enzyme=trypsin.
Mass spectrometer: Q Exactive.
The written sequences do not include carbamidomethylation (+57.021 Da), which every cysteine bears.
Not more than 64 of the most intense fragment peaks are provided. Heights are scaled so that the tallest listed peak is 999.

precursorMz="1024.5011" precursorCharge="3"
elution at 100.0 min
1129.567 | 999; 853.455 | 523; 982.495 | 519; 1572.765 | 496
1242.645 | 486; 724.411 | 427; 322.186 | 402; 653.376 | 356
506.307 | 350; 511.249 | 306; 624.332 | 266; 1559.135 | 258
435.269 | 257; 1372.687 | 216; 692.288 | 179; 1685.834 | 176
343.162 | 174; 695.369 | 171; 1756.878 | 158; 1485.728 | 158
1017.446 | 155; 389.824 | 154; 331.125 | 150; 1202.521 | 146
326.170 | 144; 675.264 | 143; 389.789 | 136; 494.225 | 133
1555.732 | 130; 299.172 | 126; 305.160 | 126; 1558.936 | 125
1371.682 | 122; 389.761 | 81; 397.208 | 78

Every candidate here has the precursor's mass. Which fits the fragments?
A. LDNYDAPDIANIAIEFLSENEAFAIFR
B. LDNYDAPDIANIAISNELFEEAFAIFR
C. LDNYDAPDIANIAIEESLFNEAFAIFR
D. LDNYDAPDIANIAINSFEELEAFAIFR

Answer: B

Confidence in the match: confident
Fragment matches: y2 +FR 322.19, y3 +I 435.27, y4 +A 506.31, y5 +F 653.38, y6 +A 724.41, y7 +E 853.46, y8 +E 982.50, y9 +F 1129.57, y10 +L 1242.65, y11 +E 1371.68, y12 +N 1485.73, y13 +S 1572.77, y14 +I 1685.83, y15 +A 1756.88, b3 +LDN 343.16, b6 +YDA 692.29, b9 +PDI 1017.45, b11 +AN 1202.52, y2-NH3 305.16, y13-NH3 1555.73, b6-NH3 675.26, int IAN 299.17, int PDI 326.17, int SNE 331.13, int APDI 397.21, int PDIAN 511.25, int PDIANI 624.33